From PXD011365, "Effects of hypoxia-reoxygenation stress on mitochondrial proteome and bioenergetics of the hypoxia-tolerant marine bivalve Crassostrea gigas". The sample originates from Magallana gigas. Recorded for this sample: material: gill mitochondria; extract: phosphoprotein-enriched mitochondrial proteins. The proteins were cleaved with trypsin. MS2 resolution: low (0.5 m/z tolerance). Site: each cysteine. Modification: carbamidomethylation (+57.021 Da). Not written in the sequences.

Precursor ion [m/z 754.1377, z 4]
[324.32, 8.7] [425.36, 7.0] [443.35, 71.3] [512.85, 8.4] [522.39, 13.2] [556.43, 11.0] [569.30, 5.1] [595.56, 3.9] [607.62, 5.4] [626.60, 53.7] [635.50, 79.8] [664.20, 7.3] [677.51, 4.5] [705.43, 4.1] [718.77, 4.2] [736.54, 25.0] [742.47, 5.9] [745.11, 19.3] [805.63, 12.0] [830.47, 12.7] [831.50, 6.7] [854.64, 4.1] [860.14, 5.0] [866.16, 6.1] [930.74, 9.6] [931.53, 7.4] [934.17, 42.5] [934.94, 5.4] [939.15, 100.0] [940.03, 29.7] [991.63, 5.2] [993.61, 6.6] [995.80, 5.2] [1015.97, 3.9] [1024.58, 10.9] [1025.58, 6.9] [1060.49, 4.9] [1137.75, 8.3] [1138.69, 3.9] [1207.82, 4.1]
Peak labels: 512.85 = b10²⁺; 569.30 = b11²⁺; 626.60 = y18³⁺; 664.20 = y19³⁺; 705.43 = y13²⁺; 745.11 = y21³⁺; 805.63 = y15²⁺; 930.74 = y18-NH3²⁺; 934.17 = y27³⁺; 939.15 = y18²⁺; 995.80 = y19²⁺; 1024.58 = b10; 1025.58 = b10 M+1; 1137.75 = b11; 1138.69 = b11 M+1
Possible peptides:
1) TLASKPALLEIPAVAEFSTGEVM[Oxidation]GHSADR (confidence 90%)
Molecular formula: C131H213N35O44S; Calculated monoisotopic mass: 3012.5226 Da; Precursor error: -0.3 ppm; Bond coverage: 6 of 28; Neutral mass: 3012.522 Da; Order taken from the database: T1-L2, A3-L8, L9-E10, P12-V14, A15-E16, F17-R29